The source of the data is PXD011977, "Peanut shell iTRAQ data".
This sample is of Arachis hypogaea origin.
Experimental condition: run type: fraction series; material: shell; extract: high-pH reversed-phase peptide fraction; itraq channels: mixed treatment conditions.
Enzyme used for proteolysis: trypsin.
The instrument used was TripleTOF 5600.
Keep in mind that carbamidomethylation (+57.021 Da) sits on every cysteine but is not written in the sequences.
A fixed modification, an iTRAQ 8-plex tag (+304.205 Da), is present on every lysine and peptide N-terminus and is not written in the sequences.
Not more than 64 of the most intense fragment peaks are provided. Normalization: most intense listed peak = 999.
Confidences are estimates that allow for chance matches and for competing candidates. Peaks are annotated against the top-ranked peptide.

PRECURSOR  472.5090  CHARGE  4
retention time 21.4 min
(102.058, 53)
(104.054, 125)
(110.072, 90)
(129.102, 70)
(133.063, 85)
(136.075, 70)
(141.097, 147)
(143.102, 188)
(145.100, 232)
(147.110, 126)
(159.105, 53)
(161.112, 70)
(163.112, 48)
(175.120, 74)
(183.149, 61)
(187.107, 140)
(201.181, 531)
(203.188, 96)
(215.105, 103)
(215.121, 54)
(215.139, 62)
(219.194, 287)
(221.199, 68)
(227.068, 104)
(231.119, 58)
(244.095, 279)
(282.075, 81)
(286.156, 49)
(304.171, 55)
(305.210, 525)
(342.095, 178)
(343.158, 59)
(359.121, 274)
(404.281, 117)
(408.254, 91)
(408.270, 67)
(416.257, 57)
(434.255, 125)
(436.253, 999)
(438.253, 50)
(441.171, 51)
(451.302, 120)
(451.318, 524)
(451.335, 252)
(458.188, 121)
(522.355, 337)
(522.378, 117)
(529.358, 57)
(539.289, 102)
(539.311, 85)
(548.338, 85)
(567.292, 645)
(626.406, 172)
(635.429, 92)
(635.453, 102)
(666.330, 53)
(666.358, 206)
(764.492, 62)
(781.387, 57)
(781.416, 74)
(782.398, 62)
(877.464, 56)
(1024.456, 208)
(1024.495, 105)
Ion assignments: 451.318 y1 | 522.355 y2 | 635.429 y3 | 764.492 y4 | 436.253 b1 | 567.292 b2 | 666.358 b3 | 781.387 b4 | 1024.456 b6 | 408.254 a1 | 539.289 a2 | 343.158 internal VDQ | 359.121 internal DQD | 458.188 internal VDQD | 104.054 imm M | 305.210 tag ion
Candidate: MMVDQDVELAK
Confidence: 99%
PTMs: only the fixed ones
Elemental formula: C67[13C]14H139N19[15N]2O25S2
Theoretical neutral mass: 1886.0103 Da
Order taken from the database: Q5-D6